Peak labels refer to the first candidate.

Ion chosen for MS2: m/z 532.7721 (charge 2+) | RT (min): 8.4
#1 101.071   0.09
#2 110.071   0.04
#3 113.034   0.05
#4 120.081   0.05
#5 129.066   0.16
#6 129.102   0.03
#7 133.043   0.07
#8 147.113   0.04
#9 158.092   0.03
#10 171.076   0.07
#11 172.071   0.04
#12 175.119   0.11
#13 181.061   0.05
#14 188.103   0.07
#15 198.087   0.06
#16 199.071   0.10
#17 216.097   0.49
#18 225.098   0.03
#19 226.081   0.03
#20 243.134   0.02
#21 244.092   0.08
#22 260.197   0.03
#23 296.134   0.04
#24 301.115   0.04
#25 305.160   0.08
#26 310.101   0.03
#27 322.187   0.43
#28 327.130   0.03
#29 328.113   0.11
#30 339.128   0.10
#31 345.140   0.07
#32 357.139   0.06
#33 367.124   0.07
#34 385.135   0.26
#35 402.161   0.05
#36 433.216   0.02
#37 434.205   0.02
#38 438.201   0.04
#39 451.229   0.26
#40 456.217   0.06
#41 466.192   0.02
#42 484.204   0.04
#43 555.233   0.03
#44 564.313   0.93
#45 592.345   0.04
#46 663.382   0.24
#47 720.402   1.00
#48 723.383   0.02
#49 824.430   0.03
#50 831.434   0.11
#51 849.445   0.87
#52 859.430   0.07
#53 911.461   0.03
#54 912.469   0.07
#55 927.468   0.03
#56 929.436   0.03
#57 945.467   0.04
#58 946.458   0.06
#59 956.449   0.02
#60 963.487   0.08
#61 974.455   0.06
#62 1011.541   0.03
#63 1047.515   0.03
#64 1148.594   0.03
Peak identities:
  120.081 immonium F
  158.092 y1-NH3
  175.119 y1
  188.103 a2
  198.087 b2-H2O
  199.071 b2-NH3
  216.097 b2
  226.081 int. NE-H2O
  243.134 int. IE
  244.092 int. NE
  301.115 int. NEG
  305.160 y2-NH3
  322.187 y2
  327.130 b3-H2O
  328.113 b3-NH3
  345.140 b3
  385.135 b4-NH3
  402.161 b4
  433.216 y3-H2O
  434.205 y3-NH3
  451.229 y3
  484.204 b5-NH3
  564.313 y4
  663.382 y5
  720.402 y6
  831.434 y7-H2O
  849.445 y7
  946.458 y8-NH3
  963.487 y8
Best candidate: TNEGVIEFR
Confidence in the match: 99%
Modifications: none; Chemical formula: C46H73N13O16; Theoretical neutral mass: 1063.5298 Da; Matched intensity: 77%; Backbone bonds with an ion: 8 of 8; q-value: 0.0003; Observed mass: 1063.530 Da; Order not shown by the fragments: none

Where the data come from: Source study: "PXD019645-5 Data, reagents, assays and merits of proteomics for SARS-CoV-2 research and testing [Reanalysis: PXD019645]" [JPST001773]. The proteins underwent trypsin digestion. Recorded on Orbitrap Fusion Lumos.